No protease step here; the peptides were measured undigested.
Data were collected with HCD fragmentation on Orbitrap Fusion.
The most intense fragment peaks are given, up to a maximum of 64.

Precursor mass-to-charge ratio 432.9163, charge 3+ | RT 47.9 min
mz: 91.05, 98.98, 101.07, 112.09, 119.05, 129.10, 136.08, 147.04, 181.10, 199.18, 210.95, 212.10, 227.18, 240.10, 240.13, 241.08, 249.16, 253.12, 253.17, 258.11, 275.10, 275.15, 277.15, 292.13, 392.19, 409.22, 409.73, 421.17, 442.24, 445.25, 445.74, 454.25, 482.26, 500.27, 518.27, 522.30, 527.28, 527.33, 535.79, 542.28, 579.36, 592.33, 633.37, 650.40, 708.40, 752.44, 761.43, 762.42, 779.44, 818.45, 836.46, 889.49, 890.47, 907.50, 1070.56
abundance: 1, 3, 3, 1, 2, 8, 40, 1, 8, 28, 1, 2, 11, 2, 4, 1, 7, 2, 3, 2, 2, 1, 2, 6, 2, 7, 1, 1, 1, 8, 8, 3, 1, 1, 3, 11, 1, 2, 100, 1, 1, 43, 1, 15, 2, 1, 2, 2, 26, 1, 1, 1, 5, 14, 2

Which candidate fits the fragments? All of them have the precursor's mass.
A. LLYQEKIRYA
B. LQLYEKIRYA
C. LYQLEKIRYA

Candidate A. Totals of matched b and y ions: 11 for A, 6 for B and 7 for C.

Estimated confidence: confident
Matched peaks: 101.07 (Imm-Q), 112.09 (Imm-R-NH3), 136.08 (Imm-Y), 199.18 (a2), 227.18 (b2), 240.10 (int(QE-H2O)), 249.16 (int(LY-CO)), 253.12 (y2), 258.11 (int(QE)), 277.15 (int(LY)), 292.13 (int(YQ)), 392.19 (y3-NH3), 409.22 (y3), 421.17 (int(YQE)), 445.25 (y7-H2O++), 445.74 (y7-NH3++), 454.25 (y7++), 522.30 (y4), 527.28 (y8-NH3++), 527.33 (int(EKIR)), 535.79 (y8++), 592.33 (y9++), 633.37 (y5-NH3), 650.40 (y5), 761.43 (y6-H2O), 762.42 (y6-NH3), 779.44 (y6), 889.49 (y7-H2O), 890.47 (y7-NH3), 907.50 (y7), 1070.56 (y8)